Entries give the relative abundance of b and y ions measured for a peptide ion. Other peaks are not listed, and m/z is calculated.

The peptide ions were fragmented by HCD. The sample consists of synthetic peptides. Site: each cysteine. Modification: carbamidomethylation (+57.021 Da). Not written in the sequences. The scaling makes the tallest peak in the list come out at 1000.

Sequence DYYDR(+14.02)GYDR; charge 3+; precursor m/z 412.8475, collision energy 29
"175.119","120" y(1)
"279.098","30" b(2)
"290.146","10" y(2)
"340.677","190" y(5)++
"398.191","290" y(6)++
"479.723","1000" y(7)++
"510.231","70" y(4)
"561.254","60" y(8)++
"784.326","80" b(6)

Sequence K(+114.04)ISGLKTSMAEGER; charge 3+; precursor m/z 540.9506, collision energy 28
"175.119","50" y(1)
"346.655","20" y(6)++
"356.229","80" b(2)
"361.183","80" y(3)
"421.758","40" b(7)++
"443.261","40" b(3)
"465.274","40" b(8)++
"490.226","100" y(4)
"504.743","90" y(9)++
"530.795","20" b(9)++
"561.263","250" y(5)
"566.313","20" b(10)++
"589.795","50" y(11)++
"613.367","100" b(5)
"630.834","20" b(11)++
"633.311","1000" y(12)++
"689.853","180" y(13)++
"692.303","150" y(6)
"741.462","40" b(6)
"779.335","210" y(7)
"842.509","20" b(7)
"880.383","200" y(8)
"929.541","20" b(8)
"1008.478","20" y(9)
"1265.615","20" y(12)

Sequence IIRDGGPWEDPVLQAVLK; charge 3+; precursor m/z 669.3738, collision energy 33
"147.113","180" y(1)
"227.175","60" b(2)
"260.197","180" y(2)
"306.677","20" b(6)++
"336.226","10" y(6)++
"355.203","90" b(7)++
"359.265","100" y(3)
"383.277","80" b(3)
"430.302","230" y(4)
"434.287","350" y(8)++
"448.243","180" b(8)++
"491.800","30" y(9)++
"498.303","60" b(4)
"512.764","140" b(9)++
"555.325","70" b(5)
"556.322","10" y(10)++
"558.361","250" y(5)
"570.278","80" b(10)++
"612.346","1000" b(6)
"618.804","40" b(11)++
"668.338","20" b(12)++
"671.445","810" y(6)
"709.399","100" b(7)
"770.513","300" y(7)
"824.428","20" b(15)++
"867.566","920" y(8)
"890.473","30" y(16)++
"895.478","540" b(8)
"947.015","20" y(17)++
"982.593","330" y(9)
"1024.521","280" b(9)
"1111.636","100" y(10)
"1139.548","730" b(10)
"1297.715","20" y(11)
"1335.669","30" b(12)
"1448.753","10" b(13)

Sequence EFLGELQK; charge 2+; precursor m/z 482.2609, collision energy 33
"147.113","150" y(1)
"259.153","20" y(4)++
"275.171","160" y(2)
"277.118","110" b(2)
"344.205","60" y(6)++
"388.255","220" y(3)
"517.298","100" y(4)
"574.320","1000" y(5)
"687.404","430" y(6)
"834.472","30" y(7)

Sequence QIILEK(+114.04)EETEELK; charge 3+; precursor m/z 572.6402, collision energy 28
"147.113","330" y(1)
"242.150","290" b(2)
"260.197","530" y(2)
"310.169","40" y(5)++
"355.234","90" b(3)
"389.239","170" y(3)
"468.318","30" b(4)
"518.282","260" y(4)
"549.295","30" b(8)++
"560.280","860" y(8)++
"619.330","820" y(5)
"624.801","480" y(9)++
"664.341","30" b(10)++
"681.343","1000" y(10)++
"737.885","640" y(11)++
"748.372","810" y(6)
"794.427","50" y(12)++
"877.415","700" y(7)
"1119.553","150" y(8)
"1248.595","100" y(9)
"1361.679","20" y(10)

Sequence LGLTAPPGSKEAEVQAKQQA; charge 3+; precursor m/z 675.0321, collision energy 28
"171.113","40" b(2)
"218.114","10" y(2)
"284.197","40" b(3)
"346.172","30" y(3)
"385.245","40" b(4)
"456.282","90" b(5)
"474.267","20" y(4)
"545.304","40" y(5)
"673.363","40" y(6)
"675.867","110" b(14)++
"735.881","80" y(14)++
"739.896","80" b(15)++
"772.431","20" y(7)
"775.415","40" b(16)++
"784.407","1000" y(15)++
"819.926","160" y(16)++
"870.450","140" y(17)++
"901.474","10" y(8)
"955.503","40" y(19)++

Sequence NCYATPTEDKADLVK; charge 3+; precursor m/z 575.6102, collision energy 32
"147.113","170" y(1)
"246.181","50" y(2)
"275.081","290" b(2)
"337.216","10" y(6)++
"359.265","70" y(3)
"394.729","30" y(7)++
"438.144","80" b(3)
"474.292","20" y(4)
"509.181","20" b(4)
"509.774","70" y(9)++
"545.329","50" y(5)
"558.301","1000" y(10)++
"608.825","330" y(11)++
"644.343","170" y(12)++
"673.424","50" y(6)
"725.875","110" y(13)++
"788.451","50" y(7)
"917.494","50" y(8)
"1018.542","60" y(9)
"1115.594","180" y(10)
"1216.642","20" y(11)